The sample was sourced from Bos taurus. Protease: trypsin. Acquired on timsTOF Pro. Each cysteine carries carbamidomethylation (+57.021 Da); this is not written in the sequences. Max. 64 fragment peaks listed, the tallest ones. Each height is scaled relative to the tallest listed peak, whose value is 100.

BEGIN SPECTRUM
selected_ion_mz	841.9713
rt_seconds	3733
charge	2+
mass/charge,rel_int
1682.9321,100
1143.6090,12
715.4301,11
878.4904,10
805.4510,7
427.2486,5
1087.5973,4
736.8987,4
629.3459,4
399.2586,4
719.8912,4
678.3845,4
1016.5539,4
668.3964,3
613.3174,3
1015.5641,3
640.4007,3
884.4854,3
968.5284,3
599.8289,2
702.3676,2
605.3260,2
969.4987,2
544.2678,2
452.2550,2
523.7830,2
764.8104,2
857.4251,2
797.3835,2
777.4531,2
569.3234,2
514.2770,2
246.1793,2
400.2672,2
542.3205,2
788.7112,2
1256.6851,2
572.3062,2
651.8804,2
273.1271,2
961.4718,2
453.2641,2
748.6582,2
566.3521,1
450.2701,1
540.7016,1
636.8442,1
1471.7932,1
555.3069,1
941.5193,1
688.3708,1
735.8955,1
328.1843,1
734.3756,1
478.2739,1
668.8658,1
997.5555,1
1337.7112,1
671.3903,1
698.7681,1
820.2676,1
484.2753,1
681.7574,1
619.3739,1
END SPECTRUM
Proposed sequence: VIDVIGAHYPGTLTVK (99%)
Modifications: none; Elemental formula: C78H127N19O22; Explained intensity: 66%; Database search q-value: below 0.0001; Protein: Galactocerebrosidase (GALC, A0AAA9SDL9); Organism: Bos taurus; Observed mass: 1681.928 Da
Peak labels: 246.1793: y2, 328.1843: b3, 399.2586: a4, 427.2486: b4, 569.3234: internal PGTLTV, 572.3062: y11++, 640.4007: a7, 668.3964: b7, 668.8658: b13++, 678.3845: y13++, 715.4301: y7, 735.8955: y14++, 777.4531: a8, 805.4510: b8, 878.4904: y8, 1015.5641: y9, 1143.6090: y11, 1256.6851: y12, 1682.9321: parent